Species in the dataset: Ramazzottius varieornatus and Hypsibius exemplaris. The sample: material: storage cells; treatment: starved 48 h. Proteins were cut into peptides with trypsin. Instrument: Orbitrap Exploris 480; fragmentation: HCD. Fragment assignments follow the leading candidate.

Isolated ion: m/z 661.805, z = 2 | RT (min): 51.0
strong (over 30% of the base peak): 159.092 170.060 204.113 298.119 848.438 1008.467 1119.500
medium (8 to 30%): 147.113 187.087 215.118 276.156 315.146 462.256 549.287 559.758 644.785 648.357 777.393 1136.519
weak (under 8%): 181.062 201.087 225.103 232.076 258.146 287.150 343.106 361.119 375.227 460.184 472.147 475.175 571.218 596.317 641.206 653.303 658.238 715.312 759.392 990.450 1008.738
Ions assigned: {"147.113": "y1", "276.156": "y2", "375.227": "y3", "462.256": "y4", "549.287": "y5", "648.357": "y6", "777.393": "y7", "848.438": "y8", "1008.467": "y9", "1136.519": "y10", "315.146": "b2", "475.175": "b3", "258.146": "y2-H2O", "759.392": "y7-H2O", "990.450": "y9-H2O", "1119.500": "y10-NH3", "559.758": "y10-H2O 2+", "298.119": "b2-NH3", "658.238": "b5-NH3", "287.150": "a2", "653.303": "precursor-NH3 2+", "201.087": "int(AE)", "232.076": "int(C[Carbamidomethyl]A)", "343.106": "int(C[Carbamidomethyl]AE-H2O)", "361.119": "int(C[Carbamidomethyl]AE)", "460.184": "int(C[Carbamidomethyl]AEV)", "159.092": "immonium W"}
Leading candidate: WQC[Carbamidomethyl]AEVSSVEK - near certain
Molecular formula: C56H87N15O20S
Calculated monoisotopic mass: 1321.5973 Da
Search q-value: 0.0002
From protein: GH16 domain-containing protein (RvY_16836-1, A0A1D1W456)
Residues: 68-78
Taxon: Ramazzottius varieornatus
Neutral mass: 1321.595 Da